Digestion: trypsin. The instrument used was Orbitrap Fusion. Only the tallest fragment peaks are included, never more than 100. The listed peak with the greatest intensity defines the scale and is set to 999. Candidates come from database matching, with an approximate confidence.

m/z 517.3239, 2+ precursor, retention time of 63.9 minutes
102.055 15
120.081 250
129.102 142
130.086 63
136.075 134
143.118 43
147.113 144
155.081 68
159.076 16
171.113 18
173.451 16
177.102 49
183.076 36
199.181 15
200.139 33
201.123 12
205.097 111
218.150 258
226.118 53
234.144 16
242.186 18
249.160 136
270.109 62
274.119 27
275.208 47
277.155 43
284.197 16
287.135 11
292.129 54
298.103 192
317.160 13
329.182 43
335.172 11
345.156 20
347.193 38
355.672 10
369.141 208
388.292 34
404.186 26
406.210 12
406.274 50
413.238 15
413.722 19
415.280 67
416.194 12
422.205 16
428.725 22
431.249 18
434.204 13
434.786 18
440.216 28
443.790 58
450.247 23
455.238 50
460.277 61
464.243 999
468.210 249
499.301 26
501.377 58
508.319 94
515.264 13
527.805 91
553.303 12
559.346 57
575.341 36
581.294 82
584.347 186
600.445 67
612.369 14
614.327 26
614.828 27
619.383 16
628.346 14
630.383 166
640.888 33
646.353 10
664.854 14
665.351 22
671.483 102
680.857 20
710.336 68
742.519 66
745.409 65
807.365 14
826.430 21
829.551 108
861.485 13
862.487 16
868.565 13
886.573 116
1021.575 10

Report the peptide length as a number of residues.
The peptide has 10 residues.

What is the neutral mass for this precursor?
1032.633 Da [(m/z − 1.00728) × 2].

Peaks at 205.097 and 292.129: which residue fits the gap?
Subtraction gives 87.032, which matches the residue mass of serine (S) (87.032).

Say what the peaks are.
120.08 → imm. F
129.10 → y1-H2O
130.09 → y1-NH3
147.11 → y1
177.10 → a2
205.10 → b2
274.12 → b3-H2O
275.21 → y2
284.20 → internal AVL
287.14 → internal GSAA
292.13 → b3
329.18 → internal SAAV
345.16 → b4-H2O
388.29 → y3
406.21 → a5
406.27 → y8-H2O++
415.28 → y8++
416.19 → b5-H2O
434.20 → b5
434.79 → y9-H2O++
443.79 → y9++
501.38 → y4
508.32 → precursor-H2O++
515.26 → b6-H2O
600.45 → y5
628.35 → b7-H2O
646.35 → b7
671.48 → y6
742.52 → y7
829.55 → y8
868.57 → y9-H2O
886.57 → y9

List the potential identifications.
FGSAAVLLKK 99%

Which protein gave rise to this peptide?
Small ribosomal subunit protein uS5 (rpsE, A0ABV1D8R3, Enterocloster hominis), residues 92 to 101.